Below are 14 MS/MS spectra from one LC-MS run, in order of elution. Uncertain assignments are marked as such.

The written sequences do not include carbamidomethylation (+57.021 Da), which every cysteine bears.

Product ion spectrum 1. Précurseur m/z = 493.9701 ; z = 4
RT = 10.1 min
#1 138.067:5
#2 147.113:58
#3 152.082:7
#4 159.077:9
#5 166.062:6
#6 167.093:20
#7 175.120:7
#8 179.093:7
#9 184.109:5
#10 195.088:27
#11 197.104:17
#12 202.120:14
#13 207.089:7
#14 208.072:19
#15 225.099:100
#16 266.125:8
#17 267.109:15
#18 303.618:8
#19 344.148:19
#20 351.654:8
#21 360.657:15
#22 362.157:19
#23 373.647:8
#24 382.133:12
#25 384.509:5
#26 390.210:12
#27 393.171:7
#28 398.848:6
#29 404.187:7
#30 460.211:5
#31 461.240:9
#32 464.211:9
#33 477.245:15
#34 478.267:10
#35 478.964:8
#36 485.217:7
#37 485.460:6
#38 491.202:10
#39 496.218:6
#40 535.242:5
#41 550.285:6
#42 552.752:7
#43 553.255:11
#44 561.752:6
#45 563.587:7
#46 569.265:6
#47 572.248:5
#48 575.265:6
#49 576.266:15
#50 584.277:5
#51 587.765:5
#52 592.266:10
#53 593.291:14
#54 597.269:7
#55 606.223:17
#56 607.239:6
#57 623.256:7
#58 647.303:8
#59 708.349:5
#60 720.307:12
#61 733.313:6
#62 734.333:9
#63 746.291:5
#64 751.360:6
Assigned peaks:
a2 167.093
y1 175.120
b2 195.088
y4 390.210
y5-NH3 460.211
y5 477.245
b10++ 552.752
b10++ isotope 553.255
y6 592.266
Putative peptide: HGSRHQQSADSSTDSGTGR with an M+2 precursor - 0.30; or HGSRHQQ(deam)SADSSTDSGTGR with an M+1 precursor - 0.30; or HGSRHQ(deam)QSADSSTDSGTGR with an M+1 precursor - 0.25; or none of these - 0.15
The extra dalton could be deamidation or an isotope peak.
Precursor neutral mass: 1971.851 Da (M+2 peak)

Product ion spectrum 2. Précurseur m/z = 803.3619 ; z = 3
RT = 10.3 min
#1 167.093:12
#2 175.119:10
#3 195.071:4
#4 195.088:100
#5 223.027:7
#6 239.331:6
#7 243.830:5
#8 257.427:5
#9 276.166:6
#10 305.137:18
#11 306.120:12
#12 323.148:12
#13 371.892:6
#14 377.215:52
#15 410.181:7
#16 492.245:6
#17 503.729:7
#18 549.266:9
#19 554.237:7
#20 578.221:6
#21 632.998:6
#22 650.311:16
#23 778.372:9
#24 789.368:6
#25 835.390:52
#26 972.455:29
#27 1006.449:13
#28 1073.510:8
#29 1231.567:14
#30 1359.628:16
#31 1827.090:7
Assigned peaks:
a2 167.093
y1 175.119
b2 195.088
y2 276.166
b3-H2O 305.137
b3-NH3 306.120
b3 323.148
y3 377.215
b4 410.181
y4 492.245
y5 549.266
b6 554.237
y6 650.311
y7 778.372
y8 835.390
y9 972.455
y10 1073.510
y12 1231.567
Putative peptide: HGQSGSSGHGRQ(deam)GTTHGQTGDTTR - 0.50; or HGQSGSSGHGRQGTTHGQTGDTTR with an M+1 precursor - 0.40
The extra dalton could be deamidation or an isotope peak.
Precursor neutral mass: 2407.064 Da

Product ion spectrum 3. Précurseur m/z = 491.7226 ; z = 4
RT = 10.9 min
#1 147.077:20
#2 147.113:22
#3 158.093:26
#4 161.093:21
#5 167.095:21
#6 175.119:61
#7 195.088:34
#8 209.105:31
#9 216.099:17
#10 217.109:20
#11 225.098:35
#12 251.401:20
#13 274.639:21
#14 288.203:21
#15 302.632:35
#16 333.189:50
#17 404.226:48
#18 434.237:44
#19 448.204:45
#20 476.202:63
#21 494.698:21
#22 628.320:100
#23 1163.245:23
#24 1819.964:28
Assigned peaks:
y1-NH3 158.093
y1 175.119
b2 195.088
int. HS 225.098
b6++ 302.632
y3 333.189
y4 404.226
a5 448.204
b5 476.202
b10-H2O++ 494.698
y6 628.320
Putative peptide: HGSGHQQ(deam)SADSSRHSATGR - 0.60; or HGSGHQ(deam)QSADSSRHSATGR - 0.20; or HGSGHQQSADSSRHSATGR with an M+1 precursor - 0.10
The extra dalton could be deamidation or an isotope peak.
Precursor neutral mass: 1962.861 Da

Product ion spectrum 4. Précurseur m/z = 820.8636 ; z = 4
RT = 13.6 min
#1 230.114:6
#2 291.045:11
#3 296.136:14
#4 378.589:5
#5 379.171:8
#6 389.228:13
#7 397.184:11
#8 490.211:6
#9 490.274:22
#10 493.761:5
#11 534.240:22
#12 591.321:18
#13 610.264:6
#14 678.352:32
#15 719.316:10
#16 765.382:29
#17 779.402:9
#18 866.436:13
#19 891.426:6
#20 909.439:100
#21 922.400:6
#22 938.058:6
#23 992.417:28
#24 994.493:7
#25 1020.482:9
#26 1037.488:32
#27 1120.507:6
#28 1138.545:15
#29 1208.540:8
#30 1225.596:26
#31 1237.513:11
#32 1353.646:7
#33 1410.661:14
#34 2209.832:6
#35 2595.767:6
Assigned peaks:
int. QT 230.114
b3 296.136
b4-H2O 379.171
y3 389.228
b4 397.184
y4 490.274
b5 534.240
y5 591.321
b13-H2O++ 610.264
y6 678.352
b7 719.316
y7 765.382
y9-H2O 891.426
y9 909.439
b10 992.417
y10-NH3 1020.482
y10 1037.488
y11 1138.545
y12-NH3 1208.540
y12 1225.596
b13 1237.513
y13 1353.646
y14 1410.661
Putative peptide: HGTTHGQTGDTSGHSQSGHGQSTQSGSSTTGR(cit)R - 0.85; or none of these - 0.15
Calculated mass: 3279.4234 Da; Precursor mass error: +0.6 ppm; Precursor neutral mass: 3279.425 Da; Residues the ladder does not order: H1-T3, G6-Q7, T8-D10, T11-G13, H14-H19, S25-G26, G31-R33

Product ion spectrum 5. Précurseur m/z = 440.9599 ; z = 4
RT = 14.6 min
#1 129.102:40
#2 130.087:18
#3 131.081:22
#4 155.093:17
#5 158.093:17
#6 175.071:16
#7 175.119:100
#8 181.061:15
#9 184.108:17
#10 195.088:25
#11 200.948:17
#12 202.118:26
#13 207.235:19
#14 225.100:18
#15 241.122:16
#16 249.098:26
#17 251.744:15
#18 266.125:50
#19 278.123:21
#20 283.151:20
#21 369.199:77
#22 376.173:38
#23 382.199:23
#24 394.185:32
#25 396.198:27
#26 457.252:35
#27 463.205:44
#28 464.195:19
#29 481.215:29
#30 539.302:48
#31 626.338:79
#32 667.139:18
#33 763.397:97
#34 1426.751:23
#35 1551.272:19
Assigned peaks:
y1-NH3 158.093
int. SS 175.071
y1 175.119
int. GH 195.088
int. HS 225.100
b2-NH3 249.098
b2 266.125
y3 369.199
b3-H2O 376.173
y7++ 382.199
b3 394.185
b4-H2O 463.205
b4 481.215
y5 539.302
y6 626.338
y7 763.397
Putative peptide: HQQSADSSRHSGIGHR with an M+1 precursor - 0.85; or none of these - 0.15
Calculated mass: 1758.8258 Da; Precursor neutral mass: 1759.810 Da (M+1 peak); Residues the ladder does not order: H1-Q2, A5-R9, G12-I13, G14-H15

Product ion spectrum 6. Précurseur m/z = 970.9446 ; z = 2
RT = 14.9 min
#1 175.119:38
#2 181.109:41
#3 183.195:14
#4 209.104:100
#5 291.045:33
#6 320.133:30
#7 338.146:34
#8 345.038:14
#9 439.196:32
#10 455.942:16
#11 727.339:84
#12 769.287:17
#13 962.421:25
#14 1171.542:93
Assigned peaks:
y1 175.119
a2 181.109
b2 209.104
b3-H2O 320.133
b3 338.146
b4 439.196
p-NH3++ 962.421
Putative peptide: HAETSSRGQTASSHEQ(deam)AR - 0.20; or HAETSSRGQTASSHEQAR with an M+1 precursor - 0.20; or HAETSSRGQ(deam)TASSHEQAR - 0.15; or none of these - 0.45
The extra dalton could be deamidation or an isotope peak.
Precursor neutral mass: 1939.875 Da

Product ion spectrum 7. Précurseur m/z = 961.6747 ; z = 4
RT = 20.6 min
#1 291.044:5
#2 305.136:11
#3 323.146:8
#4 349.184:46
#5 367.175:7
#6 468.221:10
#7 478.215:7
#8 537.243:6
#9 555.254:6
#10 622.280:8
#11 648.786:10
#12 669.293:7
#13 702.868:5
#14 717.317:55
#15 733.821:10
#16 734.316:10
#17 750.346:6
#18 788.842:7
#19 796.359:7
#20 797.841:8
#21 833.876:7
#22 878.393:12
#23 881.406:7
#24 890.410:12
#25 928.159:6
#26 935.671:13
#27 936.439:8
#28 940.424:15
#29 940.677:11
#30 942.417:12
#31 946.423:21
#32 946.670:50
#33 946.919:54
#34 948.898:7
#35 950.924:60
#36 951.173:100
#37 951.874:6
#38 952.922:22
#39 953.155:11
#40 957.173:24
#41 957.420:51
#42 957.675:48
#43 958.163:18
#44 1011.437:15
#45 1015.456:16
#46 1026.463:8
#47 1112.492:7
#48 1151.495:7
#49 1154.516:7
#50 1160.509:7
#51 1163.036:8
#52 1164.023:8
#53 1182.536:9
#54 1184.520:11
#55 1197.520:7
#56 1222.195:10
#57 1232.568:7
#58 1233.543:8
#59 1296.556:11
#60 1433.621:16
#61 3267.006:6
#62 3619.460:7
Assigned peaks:
y3 349.184
b3 367.175
b4 468.221
b10++ 478.215
b5-H2O 537.243
b5 555.254
y6 622.280
y12++ 648.786
b14++ 669.293
y13++ 717.317
b15++ 733.821
b15++ isotope 734.316
y7 750.346
b16-H2O++ 788.842
b16++ 797.841
y8 878.393
y24+++ 881.406
b19-NH3++ 946.423
b19-NH3++ isotope 946.919
y9 1015.456
b11 1026.463
b13-H2O 1182.536
y12 1296.556
y13 1433.621
Putative peptide: HTQTSSGGQAASSHEQARSSAGERHGSHHQQSADSSR with an M+2 precursor - 0.65; or HTQTSSGGQAASSHEQ(deam)ARSSAGERHGSHHQQSADSSR with an M+1 precursor - 0.20
The extra dalton could be deamidation or an isotope peak.
Precursor neutral mass: 3842.670 Da (M+2 peak)

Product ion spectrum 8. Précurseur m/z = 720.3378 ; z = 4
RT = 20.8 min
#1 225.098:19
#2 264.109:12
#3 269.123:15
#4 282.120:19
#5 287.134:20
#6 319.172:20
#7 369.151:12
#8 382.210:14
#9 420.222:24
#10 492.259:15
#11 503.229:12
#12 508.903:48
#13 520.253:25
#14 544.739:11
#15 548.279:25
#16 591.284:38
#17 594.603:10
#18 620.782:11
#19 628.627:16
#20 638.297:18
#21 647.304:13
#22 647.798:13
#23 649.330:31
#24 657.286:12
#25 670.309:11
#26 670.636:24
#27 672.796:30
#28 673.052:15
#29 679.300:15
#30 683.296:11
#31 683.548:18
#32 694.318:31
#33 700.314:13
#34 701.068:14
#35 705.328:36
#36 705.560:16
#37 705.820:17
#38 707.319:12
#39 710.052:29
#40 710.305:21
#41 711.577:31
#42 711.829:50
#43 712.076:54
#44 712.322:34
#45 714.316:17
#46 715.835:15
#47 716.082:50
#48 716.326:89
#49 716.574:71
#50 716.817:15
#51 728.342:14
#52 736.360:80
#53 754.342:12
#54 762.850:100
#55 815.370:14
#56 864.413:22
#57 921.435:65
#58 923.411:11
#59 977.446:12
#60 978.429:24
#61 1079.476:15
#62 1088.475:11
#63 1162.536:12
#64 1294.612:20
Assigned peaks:
int. SGH-H2O 264.109
b3-H2O 269.123
int. SGH 282.120
b3 287.134
y3 319.172
b4-H2O 382.210
y4 420.222
y15+++ 508.903
b5-NH3 520.253
y5 548.279
y6 649.330
y13-NH3++ 657.286
y14++ 694.318
b7-NH3 705.328
p-NH3++++ 715.835
p-NH3++++ isotope 716.082
y7 736.360
y15-NH3++ 754.342
y15++ 762.850
y8 864.413
y9 921.435
b10-H2O 977.446
b10-NH3 978.429
b11-NH3 1079.476
y23-NH3++ 1162.536
Putative peptide: QGTIHGQTGDTTRHGQSGHGQSTQTGSR with an M+1 precursor - 0.90
Calculated mass: 2876.3258 Da; Precursor neutral mass: 2877.322 Da (M+1 peak); Residues the ladder does not order: Q1-T3, I4-R13, G15-H19, G26-R28

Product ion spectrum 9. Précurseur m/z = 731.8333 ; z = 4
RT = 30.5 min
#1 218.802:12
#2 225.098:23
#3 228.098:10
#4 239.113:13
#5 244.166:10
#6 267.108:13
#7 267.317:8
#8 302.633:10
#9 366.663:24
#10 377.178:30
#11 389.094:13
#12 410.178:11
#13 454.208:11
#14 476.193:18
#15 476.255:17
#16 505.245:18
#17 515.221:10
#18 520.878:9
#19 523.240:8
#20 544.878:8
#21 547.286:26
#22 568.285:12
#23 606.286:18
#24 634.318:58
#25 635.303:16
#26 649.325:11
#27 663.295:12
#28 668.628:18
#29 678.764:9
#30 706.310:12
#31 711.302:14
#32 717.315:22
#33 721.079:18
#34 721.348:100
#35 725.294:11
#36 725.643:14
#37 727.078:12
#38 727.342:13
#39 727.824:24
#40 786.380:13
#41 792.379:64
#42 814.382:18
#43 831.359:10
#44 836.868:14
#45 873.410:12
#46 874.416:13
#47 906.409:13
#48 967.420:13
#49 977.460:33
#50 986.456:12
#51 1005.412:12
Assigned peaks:
int. HS 225.098
b6++ 302.633
b7++ 366.663
y3 377.178
b8++ 410.178
b5 476.193
y4 476.255
y5 547.286
y6 634.318
y7 721.348
b14-H2O++ 727.824
y8 792.379
y10 977.460
b10 1005.412
Putative peptide: HGSGHQQSADSSRHSATGRGQASSAVSDR with an M+3 precursor - 0.70; or HGSGHQQSADSSRHSATGRGQ(deam)ASSAVSDR with an M+2 precursor - 0.15
The extra dalton could be deamidation or an isotope peak.
Precursor neutral mass: 2923.304 Da (M+3 peak)

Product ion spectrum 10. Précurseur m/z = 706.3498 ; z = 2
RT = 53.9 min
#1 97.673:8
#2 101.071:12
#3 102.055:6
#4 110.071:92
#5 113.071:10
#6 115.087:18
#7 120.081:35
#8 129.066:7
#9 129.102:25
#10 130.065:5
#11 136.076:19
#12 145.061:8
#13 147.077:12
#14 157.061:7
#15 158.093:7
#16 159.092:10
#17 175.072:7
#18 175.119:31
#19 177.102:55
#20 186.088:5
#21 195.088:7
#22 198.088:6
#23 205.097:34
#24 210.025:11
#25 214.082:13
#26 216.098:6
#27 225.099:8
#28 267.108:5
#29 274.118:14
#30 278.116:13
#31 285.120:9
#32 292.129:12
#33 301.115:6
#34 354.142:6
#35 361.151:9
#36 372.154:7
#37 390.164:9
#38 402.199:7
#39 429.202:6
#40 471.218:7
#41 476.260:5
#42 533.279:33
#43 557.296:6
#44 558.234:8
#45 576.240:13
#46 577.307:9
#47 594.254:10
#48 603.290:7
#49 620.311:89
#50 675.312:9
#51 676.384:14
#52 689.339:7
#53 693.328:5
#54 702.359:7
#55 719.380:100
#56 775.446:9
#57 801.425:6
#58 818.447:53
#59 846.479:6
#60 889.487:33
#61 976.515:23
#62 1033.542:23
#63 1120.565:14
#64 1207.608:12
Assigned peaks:
Imm-F 120.081
int. SG 145.061
int. SS-CO 147.077
int. SS-H2O 157.061
y1-NH3 158.093
int. SS 175.072
y1 175.119
a2 177.102
int. GSA-H2O 198.088
b2 205.097
int. GSA 216.098
b3-H2O 274.118
b3 292.129
b4-H2O 361.151
y4 476.260
y5 533.279
b7-H2O 576.240
b7 594.254
y6-NH3 603.290
y6 620.311
b8-H2O 675.312
b8 693.328
y7-NH3 702.359
y7 719.380
y8-NH3 801.425
y8 818.447
y9 889.487
y10 976.515
y11 1033.542
y12 1120.565
y13 1207.608
Putative peptide: GFSSGSAVVSGGSR(cit)R - 0.90
Calculated mass: 1410.6852 Da; Precursor mass error: -0.1 ppm; Precursor neutral mass: 1410.685 Da; Residues the ladder does not order: G1-F2, G12-R14

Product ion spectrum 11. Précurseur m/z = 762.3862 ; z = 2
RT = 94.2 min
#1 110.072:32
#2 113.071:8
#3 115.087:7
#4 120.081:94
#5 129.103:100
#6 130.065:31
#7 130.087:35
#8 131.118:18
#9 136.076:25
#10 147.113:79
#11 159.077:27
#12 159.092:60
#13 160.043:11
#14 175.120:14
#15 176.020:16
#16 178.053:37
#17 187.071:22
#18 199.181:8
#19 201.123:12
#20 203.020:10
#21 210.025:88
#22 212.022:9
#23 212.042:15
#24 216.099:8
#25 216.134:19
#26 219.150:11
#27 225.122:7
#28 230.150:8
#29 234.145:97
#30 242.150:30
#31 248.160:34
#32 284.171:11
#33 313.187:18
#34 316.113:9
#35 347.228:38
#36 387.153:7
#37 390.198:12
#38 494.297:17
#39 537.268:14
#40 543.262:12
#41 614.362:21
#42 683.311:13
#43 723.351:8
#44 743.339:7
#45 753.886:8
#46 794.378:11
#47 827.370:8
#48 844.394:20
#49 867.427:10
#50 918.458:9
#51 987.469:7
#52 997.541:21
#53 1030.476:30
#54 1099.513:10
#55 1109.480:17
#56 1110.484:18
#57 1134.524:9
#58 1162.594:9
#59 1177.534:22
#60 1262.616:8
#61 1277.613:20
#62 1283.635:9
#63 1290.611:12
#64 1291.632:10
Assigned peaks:
Imm-F 120.081
y1-H2O 129.103
y1-NH3 130.087
y1 147.113
Imm-W 159.092
y2-H2O 216.134
y2 234.145
int. DAE 316.113
y3 347.228
y4 494.297
b4 543.262
b6 743.339
b7-NH3 827.370
b7 844.394
b8 1030.476
b9 1177.534
b10 1290.611
Putative peptide: NR(cit)RDAETWFLSK - 0.80; or NRR(cit)DAETWFLSK - 0.10
The doubt is over which residue is modified.
Precursor neutral mass: 1522.758 Da

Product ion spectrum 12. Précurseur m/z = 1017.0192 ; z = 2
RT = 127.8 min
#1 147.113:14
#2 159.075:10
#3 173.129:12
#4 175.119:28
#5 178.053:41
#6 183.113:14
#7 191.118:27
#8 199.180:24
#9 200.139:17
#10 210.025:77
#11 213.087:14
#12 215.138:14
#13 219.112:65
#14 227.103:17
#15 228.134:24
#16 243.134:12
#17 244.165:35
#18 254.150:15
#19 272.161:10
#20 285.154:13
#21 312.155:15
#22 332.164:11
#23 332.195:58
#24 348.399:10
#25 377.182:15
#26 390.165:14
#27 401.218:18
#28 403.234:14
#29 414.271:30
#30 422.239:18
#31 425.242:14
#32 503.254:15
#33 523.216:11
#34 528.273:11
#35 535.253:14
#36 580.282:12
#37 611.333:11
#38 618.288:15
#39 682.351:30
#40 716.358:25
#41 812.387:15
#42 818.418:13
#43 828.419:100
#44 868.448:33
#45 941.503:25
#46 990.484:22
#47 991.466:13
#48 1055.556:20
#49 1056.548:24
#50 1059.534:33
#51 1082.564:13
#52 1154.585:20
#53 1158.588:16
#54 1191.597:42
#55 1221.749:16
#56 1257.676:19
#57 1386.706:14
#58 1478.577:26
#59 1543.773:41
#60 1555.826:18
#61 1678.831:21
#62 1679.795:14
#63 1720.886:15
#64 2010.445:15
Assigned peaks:
a2 191.118
b2 219.112
int. LAS-H2O 254.150
int. LAS 272.161
b3 332.195
int. YVN 377.182
int. PEY 390.165
b4 403.234
y5 503.254
y10++ 528.273
y6 618.288
b7 716.358
y8 828.419
y9 941.503
y10 1055.556
y14 1543.773
Putative peptide: AFLASPEYVNLPIN(deam)GNGKQ - 0.75; or AFLASPEYVNLPINGNGKQ(deam) - 0.15; or AFLASPEYVNLPINGN(deam)GKQ - 0.10
The doubt is over which residue is modified.
Precursor neutral mass: 2032.024 Da

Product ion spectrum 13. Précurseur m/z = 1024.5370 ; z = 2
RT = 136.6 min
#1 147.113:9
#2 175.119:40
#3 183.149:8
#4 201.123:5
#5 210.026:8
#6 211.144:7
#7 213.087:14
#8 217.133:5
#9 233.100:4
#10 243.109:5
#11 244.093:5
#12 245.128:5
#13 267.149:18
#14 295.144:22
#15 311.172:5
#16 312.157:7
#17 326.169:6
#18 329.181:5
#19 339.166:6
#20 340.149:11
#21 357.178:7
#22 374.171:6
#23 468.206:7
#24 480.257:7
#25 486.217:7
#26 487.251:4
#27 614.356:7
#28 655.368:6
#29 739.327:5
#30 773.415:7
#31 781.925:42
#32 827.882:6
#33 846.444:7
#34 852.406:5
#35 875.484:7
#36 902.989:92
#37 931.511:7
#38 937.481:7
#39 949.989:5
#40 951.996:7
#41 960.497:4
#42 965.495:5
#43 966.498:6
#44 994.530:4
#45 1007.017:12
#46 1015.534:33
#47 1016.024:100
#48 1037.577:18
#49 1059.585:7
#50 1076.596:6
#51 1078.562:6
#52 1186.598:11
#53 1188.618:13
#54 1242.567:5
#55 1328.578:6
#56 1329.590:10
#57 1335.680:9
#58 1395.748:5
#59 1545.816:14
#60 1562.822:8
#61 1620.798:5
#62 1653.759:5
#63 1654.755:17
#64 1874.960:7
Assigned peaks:
y1 175.119
int. PL-CO 183.149
int. PL 211.144
b2 244.093
a3 329.181
b3-H2O 339.166
b3-NH3 340.149
b3 357.178
b4-H2O 468.206
b4 486.217
int. EPLF 487.251
y5-NH3 655.368
y12-NH3++ 773.415
y12++ 781.925
y13++ 846.444
y14++ 902.989
y7-NH3 931.511
b15++ 937.481
y15-NH3++ 951.996
y15++ 960.497
p-H2O++ 1015.534
p-NH3++ 1016.024
y8-NH3 1059.585
y8 1076.596
y9-NH3 1188.618
y10-NH3 1335.680
y12-NH3 1545.816
y12 1562.822
Putative peptide: QN(deam)LEPLFEQYINNLRR - 0.75; or Q(deam)NLEPLFEQYINNLRR - 0.10; or none of these - 0.15
The doubt is over which residue is modified.
Precursor neutral mass: 2047.059 Da

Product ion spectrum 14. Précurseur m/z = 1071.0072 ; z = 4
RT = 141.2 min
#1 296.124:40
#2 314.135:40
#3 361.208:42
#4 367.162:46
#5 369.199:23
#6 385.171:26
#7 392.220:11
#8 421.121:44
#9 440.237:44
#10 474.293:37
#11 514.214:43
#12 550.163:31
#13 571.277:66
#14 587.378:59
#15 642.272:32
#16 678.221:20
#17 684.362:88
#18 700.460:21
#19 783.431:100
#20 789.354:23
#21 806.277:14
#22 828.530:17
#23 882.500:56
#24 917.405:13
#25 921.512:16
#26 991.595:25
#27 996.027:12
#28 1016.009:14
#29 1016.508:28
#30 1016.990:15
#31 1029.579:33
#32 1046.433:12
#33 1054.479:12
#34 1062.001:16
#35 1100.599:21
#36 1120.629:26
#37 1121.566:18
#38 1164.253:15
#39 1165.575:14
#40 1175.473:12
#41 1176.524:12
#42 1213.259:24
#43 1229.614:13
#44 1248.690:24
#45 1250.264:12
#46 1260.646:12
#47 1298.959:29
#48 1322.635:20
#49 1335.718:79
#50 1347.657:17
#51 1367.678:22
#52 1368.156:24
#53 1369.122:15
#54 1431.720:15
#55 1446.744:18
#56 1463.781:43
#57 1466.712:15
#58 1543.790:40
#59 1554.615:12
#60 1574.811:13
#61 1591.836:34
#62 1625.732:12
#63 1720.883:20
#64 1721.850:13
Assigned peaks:
b3-H2O 296.124
b3 314.135
b4-H2O 367.162
y3 369.199
b4 385.171
y7++ 392.220
y4 440.237
b5 514.214
y5 571.277
b6 642.272
y6 684.362
y7 783.431
b7 789.354
y8 882.500
b8 917.405
y18++ 1016.009
y18++ isotope 1016.508
y9 1029.579
b9 1046.433
y10 1100.599
y21++ 1165.575
b10 1175.473
y31+++ 1213.259
y22++ 1229.614
y11 1260.646
y33+++ 1298.959
y34+++ 1322.635
y12 1347.657
y24++ 1367.678
y25++ 1431.720
y13 1446.744
y14 1543.790
b28++ 1625.732
Putative peptide: DPTAEQFQEELEKFQ(deam)QAIDSREDPVSCAFVVLMAHGR with an M+2 precursor - 0.60; or DPTAEQFQEELEKFQQ(deam)AIDSREDPVSCAFVVLMAHGR with an M+2 precursor - 0.20; or DPTAEQFQEELEKFQQAIDSREDPVSCAFVVLMAHGR with an M+3 precursor - 0.10
The extra dalton could be deamidation or an isotope peak.
Precursor neutral mass: 4280.000 Da (M+2 peak)

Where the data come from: This one is from Homo sapiens. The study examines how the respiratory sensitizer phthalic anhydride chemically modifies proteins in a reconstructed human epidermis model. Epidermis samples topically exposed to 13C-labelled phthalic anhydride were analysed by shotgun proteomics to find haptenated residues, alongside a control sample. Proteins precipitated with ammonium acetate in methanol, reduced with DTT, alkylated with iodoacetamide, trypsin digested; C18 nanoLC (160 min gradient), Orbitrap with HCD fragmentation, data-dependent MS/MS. Sample details: material: reconstructed human epidermis; treatment: phthalic anhydride (13C). Protein cleavage by trypsin. For these measurements the instrument was Q Exactive HF.